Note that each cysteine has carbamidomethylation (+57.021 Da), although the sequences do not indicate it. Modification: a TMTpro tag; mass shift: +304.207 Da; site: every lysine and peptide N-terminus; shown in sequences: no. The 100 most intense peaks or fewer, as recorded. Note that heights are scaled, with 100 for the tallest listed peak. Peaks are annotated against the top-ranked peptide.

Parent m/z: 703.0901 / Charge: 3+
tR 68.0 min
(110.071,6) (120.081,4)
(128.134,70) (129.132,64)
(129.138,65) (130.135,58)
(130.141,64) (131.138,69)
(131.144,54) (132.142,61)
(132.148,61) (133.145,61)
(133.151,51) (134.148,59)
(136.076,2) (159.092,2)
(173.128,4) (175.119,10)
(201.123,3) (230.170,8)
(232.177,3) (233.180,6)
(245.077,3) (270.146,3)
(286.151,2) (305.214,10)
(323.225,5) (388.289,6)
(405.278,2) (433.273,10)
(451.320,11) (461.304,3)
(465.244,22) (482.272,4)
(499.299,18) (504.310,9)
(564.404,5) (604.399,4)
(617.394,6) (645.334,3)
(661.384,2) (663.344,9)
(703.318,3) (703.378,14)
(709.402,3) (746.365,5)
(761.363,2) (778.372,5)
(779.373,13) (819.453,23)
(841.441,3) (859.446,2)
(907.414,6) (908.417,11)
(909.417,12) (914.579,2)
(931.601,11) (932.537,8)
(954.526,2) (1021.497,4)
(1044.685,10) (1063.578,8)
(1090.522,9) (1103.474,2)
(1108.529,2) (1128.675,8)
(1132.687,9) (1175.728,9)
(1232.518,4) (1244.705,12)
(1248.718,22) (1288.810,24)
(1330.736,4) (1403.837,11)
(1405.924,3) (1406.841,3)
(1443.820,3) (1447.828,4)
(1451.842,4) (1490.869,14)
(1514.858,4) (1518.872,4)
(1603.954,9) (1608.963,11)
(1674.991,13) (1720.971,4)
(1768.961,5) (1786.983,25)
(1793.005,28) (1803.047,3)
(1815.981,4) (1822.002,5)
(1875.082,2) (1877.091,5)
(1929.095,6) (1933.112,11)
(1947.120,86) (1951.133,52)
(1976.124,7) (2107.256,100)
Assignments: 175.119 y1+ +R, 499.299 y4+ +PVQ, 931.601 y5+ +K, 1044.685 y6+ +I, 1175.728 y7+ +M, 1288.810 y8+ +L, 1403.837 y9+ +D, 1490.869 y10+ +S, 1603.954 y11+ +L, 1674.991 y12+ +A, 433.273 b1+ +Q, 504.310 b2+ +A, 617.394 b3+ +L, 819.453 b5+ +SD, 932.537 b6+ +L, 1063.578 b7+ +M, 1608.963 b9+ +IK, 286.151 y2-NH3+, 482.272 y4-NH3+, 914.579 y5-NH3+, 405.278 a1+, 2107.256 parent+, 305.214 intact tag, 128.134 reporter ion, 129.132 reporter ion, 129.138 reporter ion, 130.135 reporter ion, 130.141 reporter ion, 131.138 reporter ion, 131.144 reporter ion, 132.142 reporter ion, 132.148 reporter ion, 133.145 reporter ion, 133.151 reporter ion, 134.148 reporter ion
Rank 1: QALSDLMIKPVQR [99%]
Modifications: only the fixed ones; Intensity explained: 66%; Cleavages seen: 10 of 12; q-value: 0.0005; Neutral mass: 2106.248 Da

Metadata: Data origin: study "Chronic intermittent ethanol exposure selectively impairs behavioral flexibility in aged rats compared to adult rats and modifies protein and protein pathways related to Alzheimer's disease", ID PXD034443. The biological source of the sample is Rattus norvegicus. Conditions of this sample: material: hippocampus; time: aged (70 weeks old at start); tmt mix: ethanol gavage and water gavage rats; fraction: 19. The sample was digested using trypsin. The instrument was Q Exactive HF.